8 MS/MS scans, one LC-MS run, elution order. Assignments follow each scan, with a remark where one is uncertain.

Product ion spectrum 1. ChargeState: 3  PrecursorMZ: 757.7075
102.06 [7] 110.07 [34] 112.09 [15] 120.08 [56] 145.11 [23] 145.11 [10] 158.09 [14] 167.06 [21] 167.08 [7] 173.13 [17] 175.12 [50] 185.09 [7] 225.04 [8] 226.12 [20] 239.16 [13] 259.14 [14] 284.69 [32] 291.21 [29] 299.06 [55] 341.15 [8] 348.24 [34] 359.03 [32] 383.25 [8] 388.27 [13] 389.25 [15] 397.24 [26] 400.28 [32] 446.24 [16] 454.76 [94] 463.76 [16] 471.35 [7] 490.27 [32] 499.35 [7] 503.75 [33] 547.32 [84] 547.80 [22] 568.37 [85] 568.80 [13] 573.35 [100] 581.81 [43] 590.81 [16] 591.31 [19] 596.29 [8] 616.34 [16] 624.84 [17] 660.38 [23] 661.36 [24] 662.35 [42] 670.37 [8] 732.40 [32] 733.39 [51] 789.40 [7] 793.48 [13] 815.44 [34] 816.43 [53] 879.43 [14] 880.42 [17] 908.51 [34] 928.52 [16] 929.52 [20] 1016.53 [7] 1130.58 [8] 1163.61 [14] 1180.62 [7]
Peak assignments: no ion series assigned
Hits: none found
Precursor neutral mass: 2270.101 Da

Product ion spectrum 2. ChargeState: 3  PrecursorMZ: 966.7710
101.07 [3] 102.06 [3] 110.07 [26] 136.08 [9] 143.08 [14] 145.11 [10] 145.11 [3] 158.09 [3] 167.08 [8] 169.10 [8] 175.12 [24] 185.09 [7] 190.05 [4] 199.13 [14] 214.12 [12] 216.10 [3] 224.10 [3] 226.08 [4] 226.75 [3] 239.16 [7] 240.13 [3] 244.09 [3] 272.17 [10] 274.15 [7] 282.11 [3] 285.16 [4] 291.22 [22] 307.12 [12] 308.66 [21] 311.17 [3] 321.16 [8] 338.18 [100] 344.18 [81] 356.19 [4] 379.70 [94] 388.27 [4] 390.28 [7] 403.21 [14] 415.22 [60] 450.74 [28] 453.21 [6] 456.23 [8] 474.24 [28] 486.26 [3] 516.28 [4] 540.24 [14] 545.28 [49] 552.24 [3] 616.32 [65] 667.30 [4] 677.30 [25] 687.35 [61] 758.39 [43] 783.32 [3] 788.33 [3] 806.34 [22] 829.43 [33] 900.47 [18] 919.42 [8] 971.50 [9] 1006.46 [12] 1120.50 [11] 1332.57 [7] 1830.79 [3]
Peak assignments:
175.12  y1
338.18  y2
453.21  y3
540.24  y4
677.30  y5
806.34  y6
919.42  y7
1006.46  y8
1120.50  y9
1332.57  y11
403.21  b4
474.24  b5
545.28  b6
616.32  b7
687.35  b8
758.39  b9
829.43  b10
900.47  b11
971.50  b12
158.09  y1-NH3
321.16  y2-NH3
788.33  y6-H2O
552.24  y9-NH3^2
456.23  b5-H2O
143.08  AA internal
214.12  AAA internal
216.10  GSA internal
285.16  AAAA internal
102.06  immonium E
110.07  immonium H
136.08  immonium Y
145.11  cleaved tag
Hits:
#1 (itraq4)-GGGSAAAAAAAAASGGGVS(ph)PDNSIEHSDYR (prob. 0.65)
#2 (itraq4)-GGGSAAAAAAAAAS(ph)GGGVSPDNSIEHSDYR (prob. 0.20)
Localization is not certain.
Precursor neutral mass: 2897.291 Da

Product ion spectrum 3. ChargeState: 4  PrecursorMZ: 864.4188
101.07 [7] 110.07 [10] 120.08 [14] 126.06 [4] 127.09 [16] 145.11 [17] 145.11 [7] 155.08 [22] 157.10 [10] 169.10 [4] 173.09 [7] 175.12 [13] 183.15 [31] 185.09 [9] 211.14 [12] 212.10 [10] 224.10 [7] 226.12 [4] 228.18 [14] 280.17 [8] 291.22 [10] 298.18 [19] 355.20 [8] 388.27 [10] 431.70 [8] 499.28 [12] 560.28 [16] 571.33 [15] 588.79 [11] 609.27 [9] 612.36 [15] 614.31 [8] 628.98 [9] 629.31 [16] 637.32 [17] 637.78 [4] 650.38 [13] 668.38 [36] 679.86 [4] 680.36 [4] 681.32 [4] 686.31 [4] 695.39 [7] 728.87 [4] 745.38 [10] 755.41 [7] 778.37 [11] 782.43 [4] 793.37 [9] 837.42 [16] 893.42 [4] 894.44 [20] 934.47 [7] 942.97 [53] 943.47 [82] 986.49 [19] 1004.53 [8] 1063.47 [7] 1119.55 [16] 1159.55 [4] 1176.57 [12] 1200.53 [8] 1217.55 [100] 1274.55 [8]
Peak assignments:
175.12  y1
681.32  y7
778.37  y8
1063.47  y13
1217.55  y15
609.27  y15^2
745.38  y16^2
837.42  y18^2
894.44  y20^2
942.97  y21^2
628.98  y21^3
986.49  y22^2
1119.55  b19^2
1200.53  y15-NH3
499.28  b3-H3PO4
612.36  b4-H3PO4
793.37  b5-H2O
1004.53  b8-H3PO4
934.47  b18-H3PO4^2
127.09  GP-CO internal
155.08  GP internal
157.10  SP-CO internal
183.15  PL-CO internal
185.09  SP internal
211.14  PL internal
212.10  PGG internal
280.17  PLS-H2O internal
298.18  PLS internal
355.20  GPLS internal
668.38  PGGPSK(itraq4) internal
120.08  immonium F
145.11  cleaved tag
629.31  y21^3 isotope
943.47  y21^2 isotope
Hits:
#1 (itraq4)-RES(ph)LTSFGNGPLSPGGPSK(itraq4)PGGGGGGPGSSSTSR (prob. 0.75)
#2 (itraq4)-RESLTSFGNGPLS(ph)PGGPSK(itraq4)PGGGGGGPGSSSTSR (prob. 0.05)
Localization is not certain.
Precursor neutral mass: 3453.646 Da

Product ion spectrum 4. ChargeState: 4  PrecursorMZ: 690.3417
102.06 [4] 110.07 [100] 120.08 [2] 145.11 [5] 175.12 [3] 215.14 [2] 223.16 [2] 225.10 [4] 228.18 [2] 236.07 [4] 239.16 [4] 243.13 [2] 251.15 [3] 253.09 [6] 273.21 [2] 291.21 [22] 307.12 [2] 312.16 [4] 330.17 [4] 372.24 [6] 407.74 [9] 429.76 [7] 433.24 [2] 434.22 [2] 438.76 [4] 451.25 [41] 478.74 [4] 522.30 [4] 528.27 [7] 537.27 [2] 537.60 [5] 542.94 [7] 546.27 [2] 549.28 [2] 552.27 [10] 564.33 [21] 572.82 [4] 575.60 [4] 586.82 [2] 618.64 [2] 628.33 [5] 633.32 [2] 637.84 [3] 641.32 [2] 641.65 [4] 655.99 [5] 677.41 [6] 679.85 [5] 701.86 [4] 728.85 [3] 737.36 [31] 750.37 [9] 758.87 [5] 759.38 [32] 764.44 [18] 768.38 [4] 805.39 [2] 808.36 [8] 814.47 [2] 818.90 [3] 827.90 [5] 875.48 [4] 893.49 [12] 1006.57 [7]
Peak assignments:
291.21  y1
451.25  y2
564.33  y3
677.41  y4
764.44  y5
893.49  y6
1006.57  y7
478.74  b5^2
808.36  b11^2
433.24  y2-H2O
434.22  y2-NH3
875.48  y6-H2O
372.24  b4-H3PO4^2
429.76  b5-H3PO4^2
522.30  b7-H3PO4^2
586.82  b8-H3PO4^2
701.86  b10-H3PO4^2
759.38  b11-H3PO4^2
827.90  b12-H3PO4^2
215.14  LE-CO internal
223.16  HL-CO internal
225.10  DH-CO internal
243.13  LE internal
251.15  HL internal
253.09  DH internal
312.16  LES-H2O internal
330.17  LES internal
102.06  immonium E
110.07  immonium H
145.11  cleaved tag
Hits:
#1 (itraq4)-RK(itraq4)TS(ph)DANETEDHLESLIC(cam)K(itraq4) (prob. 0.70)
#2 (itraq4)-RK(itraq4)T(ph)SDANETEDHLESLIC(cam)K(itraq4) (prob. 0.25)
Localization is not certain.
Precursor neutral mass: 2757.338 Da

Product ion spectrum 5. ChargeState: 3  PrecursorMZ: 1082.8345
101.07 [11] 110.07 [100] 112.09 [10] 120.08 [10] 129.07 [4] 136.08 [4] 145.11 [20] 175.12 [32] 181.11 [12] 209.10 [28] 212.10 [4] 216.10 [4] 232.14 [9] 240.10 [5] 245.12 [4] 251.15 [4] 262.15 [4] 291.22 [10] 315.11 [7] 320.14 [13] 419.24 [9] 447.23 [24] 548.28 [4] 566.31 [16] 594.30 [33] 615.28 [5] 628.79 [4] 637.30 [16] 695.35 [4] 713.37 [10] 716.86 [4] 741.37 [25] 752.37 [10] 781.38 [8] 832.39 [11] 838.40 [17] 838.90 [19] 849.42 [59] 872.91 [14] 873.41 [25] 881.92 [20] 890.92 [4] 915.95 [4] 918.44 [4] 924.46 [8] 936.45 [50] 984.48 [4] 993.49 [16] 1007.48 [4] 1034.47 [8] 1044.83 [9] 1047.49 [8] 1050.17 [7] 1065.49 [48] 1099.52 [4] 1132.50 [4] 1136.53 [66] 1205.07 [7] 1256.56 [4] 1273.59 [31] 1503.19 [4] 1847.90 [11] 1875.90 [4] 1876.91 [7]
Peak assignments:
175.12  y1
262.15  y2
548.28  y5
695.35  y6
752.37  y7
849.42  y8
936.45  y9
1065.49  y10
1136.53  y11
1273.59  y12
637.30  y12^2
232.14  b1
447.23  b3
594.30  b4
741.37  b5
245.12  y2-NH3
832.39  y8-NH3
918.44  y9-H2O
1047.49  y10-H2O
1256.56  y12-NH3
1034.47  y20-H2O^2
716.86  b12-H3PO4^2
781.38  b13-H3PO4^2
838.40  b14-H3PO4^2
881.92  b15-H3PO4^2
1875.90  b16-H3PO4
419.24  a3
566.31  a4
713.37  a5
1050.17  precursor-H3PO4^3
181.11  HA-CO internal
209.10  HA internal
216.10  SQ internal
251.15  LH internal
101.07  immonium Q
110.07  immonium H
112.09  immonium R-NH3
120.08  immonium F
145.11  cleaved tag
838.90  b14-H3PO4^2 isotope
1876.91  b16-H3PO4 isotope
Hits:
#1 (itraq4)-SSQFFPRS(ph)PSANENSLHAESPGFSQASR (prob. 0.65)
#2 (itraq4)-SSQFFPRSPS(ph)ANENSLHAESPGFSQASR (prob. 0.30)
Localization is not certain.
Precursor neutral mass: 3245.482 Da

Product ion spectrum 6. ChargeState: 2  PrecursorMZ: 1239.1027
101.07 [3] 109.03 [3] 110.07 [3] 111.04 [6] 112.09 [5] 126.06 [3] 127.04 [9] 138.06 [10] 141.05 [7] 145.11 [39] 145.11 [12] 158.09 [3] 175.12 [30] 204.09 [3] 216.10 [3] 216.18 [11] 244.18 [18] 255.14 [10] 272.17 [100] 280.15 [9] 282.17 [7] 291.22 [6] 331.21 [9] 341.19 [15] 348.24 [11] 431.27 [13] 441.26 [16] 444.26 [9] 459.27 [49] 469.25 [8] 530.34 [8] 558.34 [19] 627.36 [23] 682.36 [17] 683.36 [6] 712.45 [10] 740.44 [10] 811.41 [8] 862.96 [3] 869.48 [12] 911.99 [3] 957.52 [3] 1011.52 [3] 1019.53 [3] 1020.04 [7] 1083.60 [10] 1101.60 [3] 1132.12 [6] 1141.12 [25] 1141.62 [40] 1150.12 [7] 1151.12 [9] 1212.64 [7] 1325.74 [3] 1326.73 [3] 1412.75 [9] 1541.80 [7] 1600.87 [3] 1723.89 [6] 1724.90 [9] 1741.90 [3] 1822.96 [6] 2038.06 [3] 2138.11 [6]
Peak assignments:
175.12  y1
272.17  y2
244.18  b1
331.21  b2
459.27  b3
558.34  b4
158.09  y1-NH3
255.14  y2-NH3
341.19  y3-H3PO4
469.25  y4-H3PO4
682.36  y6-H3PO4
811.41  y7-H3PO4
1083.60  y8-H3PO4
1212.64  y9-H3PO4
1325.74  y10-H3PO4
1412.75  y11-H3PO4
1541.80  y12-H3PO4
441.26  b3-H2O
627.36  b5-H3PO4
740.44  b6-H3PO4
869.48  b7-H3PO4
216.18  a1
431.27  a3
530.34  a4
216.10  SQ internal
101.07  immonium Q
112.09  immonium R-NH3
145.11  cleaved tag
1326.73  y10-H3PO4 isotope
Hits:
#1 (itraq4)-VSQVS(ph)LESLEK(itraq4)ENVQS(ph)PR (prob. 0.99)
Chemical formula: C93[13C]6H171N27[15N]2O40P2 | Precursor neutral mass: 2476.191 Da | Order not shown by the fragments: S5-S16

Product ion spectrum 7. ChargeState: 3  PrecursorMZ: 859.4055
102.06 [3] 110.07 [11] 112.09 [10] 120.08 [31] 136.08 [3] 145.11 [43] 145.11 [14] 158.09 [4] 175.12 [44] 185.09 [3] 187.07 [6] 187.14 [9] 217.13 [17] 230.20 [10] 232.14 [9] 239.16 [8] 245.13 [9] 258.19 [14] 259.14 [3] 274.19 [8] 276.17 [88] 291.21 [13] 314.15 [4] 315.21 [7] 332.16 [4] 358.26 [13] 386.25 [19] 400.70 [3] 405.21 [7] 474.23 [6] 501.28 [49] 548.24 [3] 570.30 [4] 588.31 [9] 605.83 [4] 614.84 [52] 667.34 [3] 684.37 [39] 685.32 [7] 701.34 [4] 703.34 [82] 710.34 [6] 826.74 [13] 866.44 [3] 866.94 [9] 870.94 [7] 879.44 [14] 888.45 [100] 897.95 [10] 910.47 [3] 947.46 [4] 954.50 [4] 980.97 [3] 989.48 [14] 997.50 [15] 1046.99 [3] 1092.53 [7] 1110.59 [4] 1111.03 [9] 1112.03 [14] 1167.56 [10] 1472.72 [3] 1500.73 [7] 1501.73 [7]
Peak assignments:
175.12  y1
276.17  y2
405.21  y3
258.19  b1
315.21  b2
386.25  b3
501.28  b4
588.31  b5
703.34  b6
947.46  b8
158.09  y1-NH3
259.14  y2-NH3
474.23  y4-H3PO4
684.37  y6-H3PO4
614.84  y11-H3PO4^2
888.45  y16-H3PO4^2
989.48  y18-H3PO4^2
1046.99  y19-H3PO4^2
1111.03  y21-H3PO4^2
570.30  b5-H2O
685.32  b6-H2O
230.20  a1
358.26  a3
826.74  precursor-H3PO4^3
187.07  AD internal
217.13  PF-CO internal
245.13  PF internal
314.15  PFS-H2O internal
332.16  PFS internal
548.24  PFSTD internal
102.06  immonium E
112.09  immonium R-NH3
120.08  immonium F
145.11  cleaved tag
Hits:
#1 (itraq4)-LGADSDPFSTDTLSSRPLS(ph)ETR (prob. 0.95)
Chemical formula: C102[13C]3H171N29[15N]O43P | Precursor neutral mass: 2575.195 Da | Order not shown by the fragments: P7-F8, S9-S19

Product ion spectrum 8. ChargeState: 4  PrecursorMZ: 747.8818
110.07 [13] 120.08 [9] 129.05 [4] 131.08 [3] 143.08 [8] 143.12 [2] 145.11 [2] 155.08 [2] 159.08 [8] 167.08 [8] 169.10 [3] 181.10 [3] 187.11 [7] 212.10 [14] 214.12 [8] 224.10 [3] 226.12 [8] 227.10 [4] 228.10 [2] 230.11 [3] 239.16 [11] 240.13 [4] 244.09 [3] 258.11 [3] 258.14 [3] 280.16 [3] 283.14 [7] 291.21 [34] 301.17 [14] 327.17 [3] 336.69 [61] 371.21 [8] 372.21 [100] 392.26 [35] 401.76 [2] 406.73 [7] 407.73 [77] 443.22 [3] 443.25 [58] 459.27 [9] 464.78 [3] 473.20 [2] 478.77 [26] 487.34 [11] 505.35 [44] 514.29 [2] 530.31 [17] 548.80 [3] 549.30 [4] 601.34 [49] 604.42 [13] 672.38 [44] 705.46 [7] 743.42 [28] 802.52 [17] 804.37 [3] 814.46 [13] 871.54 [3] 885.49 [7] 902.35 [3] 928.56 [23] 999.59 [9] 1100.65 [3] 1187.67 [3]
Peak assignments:
291.21  y1
392.26  y2
505.35  y3
604.42  y4
705.46  y5
802.52  y6
401.76  y6^2
459.27  b4
530.31  b5
601.34  b6
672.38  b7
743.42  b8
814.46  b9
885.49  b10
487.34  y3-H2O
871.54  y7-H3PO4
928.56  y8-H3PO4
464.78  y8-H3PO4^2
999.59  y9-H3PO4
1100.65  y10-H3PO4
1187.67  y11-H3PO4
131.08  AS-CO internal
143.08  AA internal
159.08  AS internal
169.10  SV-H2O internal
187.11  SV internal
212.10  AAS-H2O internal
214.12  AAA internal
230.11  AAS internal
240.13  ASV-H2O internal
258.14  ASV internal
145.11  cleaved tag
Hits:
#1 (itraq4)-ATAAAAAAAAAASVASASSSSTAGS(ph)PTVLTK(itraq4) (prob. 0.99)
Chemical formula: C116[13C]6H211N34[15N]2O48P | Precursor neutral mass: 2987.498 Da | Order not shown by the fragments: A1-A4, A11-S25

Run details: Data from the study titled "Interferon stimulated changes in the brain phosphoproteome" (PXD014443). Species: Mus musculus. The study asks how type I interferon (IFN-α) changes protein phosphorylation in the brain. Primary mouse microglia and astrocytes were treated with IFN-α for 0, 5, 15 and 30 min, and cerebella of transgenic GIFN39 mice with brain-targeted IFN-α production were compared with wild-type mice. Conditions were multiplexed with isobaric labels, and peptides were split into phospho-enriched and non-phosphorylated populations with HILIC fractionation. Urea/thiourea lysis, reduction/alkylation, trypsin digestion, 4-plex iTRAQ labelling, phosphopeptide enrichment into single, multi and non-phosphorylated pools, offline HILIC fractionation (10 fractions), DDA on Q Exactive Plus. Digestion: trypsin.